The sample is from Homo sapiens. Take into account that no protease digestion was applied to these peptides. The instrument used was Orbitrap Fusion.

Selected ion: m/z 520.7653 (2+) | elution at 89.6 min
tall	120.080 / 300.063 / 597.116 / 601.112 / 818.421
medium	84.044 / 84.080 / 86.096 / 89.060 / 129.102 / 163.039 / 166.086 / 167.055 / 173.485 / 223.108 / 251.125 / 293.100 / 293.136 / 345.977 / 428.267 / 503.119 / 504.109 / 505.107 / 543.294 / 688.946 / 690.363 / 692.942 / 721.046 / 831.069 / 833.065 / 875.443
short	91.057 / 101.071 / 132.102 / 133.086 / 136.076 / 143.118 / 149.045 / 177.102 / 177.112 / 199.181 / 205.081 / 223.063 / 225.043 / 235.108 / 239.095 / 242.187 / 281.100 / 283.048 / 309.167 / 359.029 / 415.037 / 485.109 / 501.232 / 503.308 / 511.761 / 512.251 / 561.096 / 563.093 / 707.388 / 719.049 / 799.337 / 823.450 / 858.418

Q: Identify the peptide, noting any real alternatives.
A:
1) KLWDFQGF | firm, 99%

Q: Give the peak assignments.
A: 84.04 Q-NH3 immonium, 84.08 K-NH3 immonium, 86.10 L/I immonium, 101.07 Q immonium, 120.08 F immonium, 166.09 y1, 223.11 y2, 242.19 b2, 428.27 b3, 511.76 precursor-H2O(2+), 512.25 precursor-NH3(2+), 543.29 b4, 690.36 b5, 799.34 y6, 818.42 b6, 858.42 b7-NH3, 875.44 b7

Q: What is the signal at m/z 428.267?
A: You are looking at b3 at m/z 428.267, which corresponds to the first 3 residues (KLW), charge 1+.

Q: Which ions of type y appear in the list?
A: y1, y2 and y6.